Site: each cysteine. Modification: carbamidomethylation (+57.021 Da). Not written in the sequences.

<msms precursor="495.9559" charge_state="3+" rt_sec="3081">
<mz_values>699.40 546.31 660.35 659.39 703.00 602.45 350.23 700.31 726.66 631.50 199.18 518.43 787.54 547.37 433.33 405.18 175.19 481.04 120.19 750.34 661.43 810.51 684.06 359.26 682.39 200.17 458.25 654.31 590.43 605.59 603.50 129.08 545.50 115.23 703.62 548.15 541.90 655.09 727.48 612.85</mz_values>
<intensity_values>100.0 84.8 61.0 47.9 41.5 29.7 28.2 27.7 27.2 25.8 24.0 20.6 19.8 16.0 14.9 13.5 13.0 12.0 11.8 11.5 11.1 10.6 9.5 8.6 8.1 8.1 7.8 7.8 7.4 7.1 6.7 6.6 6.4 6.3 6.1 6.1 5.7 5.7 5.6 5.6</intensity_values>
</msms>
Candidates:
1. RLYLIQPGGEALR (0.99)
Mods: none
Theoretical neutral mass: 1484.8463 Da
Error: -0.3 ppm
Matched intensity: 60%
Bond coverage: 8 of 12
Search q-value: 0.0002
Organism: Methylorubrum extorquens
Residues whose order the peaks leave open: R1-Y3, G9-E10, A11-L12
Peak assignments: 129.08 -> a1, 175.19 -> y1, 350.23 -> y7²⁺, 359.26 -> y3, 433.33 -> b3, 518.43 -> y10-H2O²⁺ or a4, 545.50 -> y5, 546.31 -> b4, 547.37 -> b4 M+1, 602.45 -> y6, 603.50 -> y6 M+1, 631.50 -> a5, 659.39 -> b5, 682.39 -> y7-NH3, 699.40 -> y7, 700.31 -> y7 M+1, 787.54 -> b6

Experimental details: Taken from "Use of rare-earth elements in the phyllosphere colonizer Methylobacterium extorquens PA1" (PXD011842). Sample from Methylorubrum extorquens PA1. Recorded for this sample: strain: PA1; material: bacterial cells. The enzyme used for digestion was trypsin. Instrument: Orbitrap Fusion; fragmentation: HCD. Fragment tolerance: 0.5 m/z.